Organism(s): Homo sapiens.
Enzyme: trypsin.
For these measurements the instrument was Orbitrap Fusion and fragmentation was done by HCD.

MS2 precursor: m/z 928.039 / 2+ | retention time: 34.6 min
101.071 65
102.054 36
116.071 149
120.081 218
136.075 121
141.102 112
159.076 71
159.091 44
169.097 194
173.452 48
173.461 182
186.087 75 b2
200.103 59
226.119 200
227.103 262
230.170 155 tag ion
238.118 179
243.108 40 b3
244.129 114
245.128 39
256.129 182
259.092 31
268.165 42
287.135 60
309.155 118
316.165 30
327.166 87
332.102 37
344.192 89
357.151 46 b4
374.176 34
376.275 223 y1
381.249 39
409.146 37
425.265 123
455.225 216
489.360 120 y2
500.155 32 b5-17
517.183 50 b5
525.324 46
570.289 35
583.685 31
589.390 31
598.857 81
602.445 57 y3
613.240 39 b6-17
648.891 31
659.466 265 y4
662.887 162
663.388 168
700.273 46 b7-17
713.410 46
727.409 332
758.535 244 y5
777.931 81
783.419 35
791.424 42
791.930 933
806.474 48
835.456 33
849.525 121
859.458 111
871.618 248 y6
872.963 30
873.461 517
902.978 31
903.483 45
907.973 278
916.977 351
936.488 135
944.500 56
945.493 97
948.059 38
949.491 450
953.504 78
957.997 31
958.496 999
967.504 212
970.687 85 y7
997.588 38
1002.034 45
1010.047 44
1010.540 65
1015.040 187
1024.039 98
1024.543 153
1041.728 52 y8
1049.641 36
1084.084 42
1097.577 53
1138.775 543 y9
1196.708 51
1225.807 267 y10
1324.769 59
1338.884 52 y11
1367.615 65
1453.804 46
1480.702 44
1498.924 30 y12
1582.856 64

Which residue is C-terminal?
K (lysine).

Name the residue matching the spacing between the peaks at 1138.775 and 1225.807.
The distance between the peaks is 87.032, which fits the residue mass of serine (S), 87.032.

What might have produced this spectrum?
NAGNC[+57.0215]LSPAVIVGLLK[+229.1629]
Conf.: confident

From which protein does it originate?
D-3-phosphoglycerate dehydrogenase (PHGDH, O43175), residues 365 to 380.

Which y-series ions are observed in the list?
y1, y2, y3, y4, y5, y6, y7, y8, y9, y10, y11 and y12.

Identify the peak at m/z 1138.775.
At m/z 1138.775: y9, corresponding to the last 9 residues (PAVIVGLLK), charge 1+.